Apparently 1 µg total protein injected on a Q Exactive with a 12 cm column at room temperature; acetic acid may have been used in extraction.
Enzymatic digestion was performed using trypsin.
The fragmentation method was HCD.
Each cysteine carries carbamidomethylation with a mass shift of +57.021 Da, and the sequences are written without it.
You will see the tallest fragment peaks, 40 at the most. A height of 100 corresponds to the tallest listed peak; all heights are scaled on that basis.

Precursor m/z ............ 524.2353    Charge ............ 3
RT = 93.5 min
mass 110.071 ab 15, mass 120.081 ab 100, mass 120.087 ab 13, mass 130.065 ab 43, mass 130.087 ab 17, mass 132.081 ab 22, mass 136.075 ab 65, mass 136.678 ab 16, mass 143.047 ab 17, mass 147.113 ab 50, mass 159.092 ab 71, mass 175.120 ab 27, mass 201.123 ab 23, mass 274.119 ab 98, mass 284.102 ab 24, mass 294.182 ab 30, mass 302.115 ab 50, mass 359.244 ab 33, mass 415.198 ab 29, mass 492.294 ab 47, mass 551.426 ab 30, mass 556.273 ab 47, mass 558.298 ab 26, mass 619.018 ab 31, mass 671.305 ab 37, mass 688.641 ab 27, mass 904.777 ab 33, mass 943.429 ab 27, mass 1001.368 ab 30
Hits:
1. DWLDSPWDDFFK | near certain, 99%
PTMs: none | Theoretical neutral mass: 1569.6776 Da | Mass error: +4.1 ppm | Backbone bonds with an ion: 6 of 11
Labelled peaks: 120.081 = imm F | 130.087 = y1-NH3 | 147.113 = y1 | 159.092 = imm W | 274.119 = a2 | 284.102 = b2-H2O | 294.182 = y2 | 302.115 = b2 | 415.198 = b3 | 556.273 = y4 | 671.305 = y5